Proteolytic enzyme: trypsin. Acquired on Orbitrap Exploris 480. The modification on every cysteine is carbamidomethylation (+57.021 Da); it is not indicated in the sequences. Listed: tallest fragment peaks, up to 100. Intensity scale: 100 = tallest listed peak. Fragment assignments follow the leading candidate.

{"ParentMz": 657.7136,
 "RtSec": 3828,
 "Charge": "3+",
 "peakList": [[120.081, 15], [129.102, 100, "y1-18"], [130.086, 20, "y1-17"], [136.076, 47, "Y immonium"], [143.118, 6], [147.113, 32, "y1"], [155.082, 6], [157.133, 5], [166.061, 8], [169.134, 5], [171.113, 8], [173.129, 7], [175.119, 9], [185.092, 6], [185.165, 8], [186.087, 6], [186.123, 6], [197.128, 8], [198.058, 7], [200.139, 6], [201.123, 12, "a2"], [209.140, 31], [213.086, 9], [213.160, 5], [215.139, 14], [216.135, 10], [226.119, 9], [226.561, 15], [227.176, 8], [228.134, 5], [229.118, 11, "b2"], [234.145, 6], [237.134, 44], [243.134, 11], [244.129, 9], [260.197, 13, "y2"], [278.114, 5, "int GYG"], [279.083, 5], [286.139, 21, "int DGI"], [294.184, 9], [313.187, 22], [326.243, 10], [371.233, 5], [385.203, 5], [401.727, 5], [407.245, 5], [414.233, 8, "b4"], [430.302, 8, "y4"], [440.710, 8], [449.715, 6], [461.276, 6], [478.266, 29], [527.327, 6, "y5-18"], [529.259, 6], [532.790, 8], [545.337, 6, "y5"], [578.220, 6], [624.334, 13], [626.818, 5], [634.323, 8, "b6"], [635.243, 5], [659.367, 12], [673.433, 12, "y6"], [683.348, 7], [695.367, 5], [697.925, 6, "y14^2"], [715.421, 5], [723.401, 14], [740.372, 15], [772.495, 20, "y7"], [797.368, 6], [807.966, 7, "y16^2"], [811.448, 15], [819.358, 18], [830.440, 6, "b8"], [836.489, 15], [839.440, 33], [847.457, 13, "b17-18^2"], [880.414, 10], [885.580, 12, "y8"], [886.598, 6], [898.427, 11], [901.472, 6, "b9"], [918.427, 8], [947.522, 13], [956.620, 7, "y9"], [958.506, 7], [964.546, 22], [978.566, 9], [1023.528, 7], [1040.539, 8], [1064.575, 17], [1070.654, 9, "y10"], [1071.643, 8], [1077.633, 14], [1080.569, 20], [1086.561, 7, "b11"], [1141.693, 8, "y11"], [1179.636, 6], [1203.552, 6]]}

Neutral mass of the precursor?
It is 1970.119 Da, since (m/z − 1.00728) × 3 gives that value.

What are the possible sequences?
LDKGYGPVANAIVKDGILK
Reliability: 99%
Could also be: none in contention

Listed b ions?
b2, b4, b6, b8, b9 and b11.

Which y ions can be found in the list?
y1, y2, y4, y5, y6, y7, y8, y9, y10, y11, y14 and y16.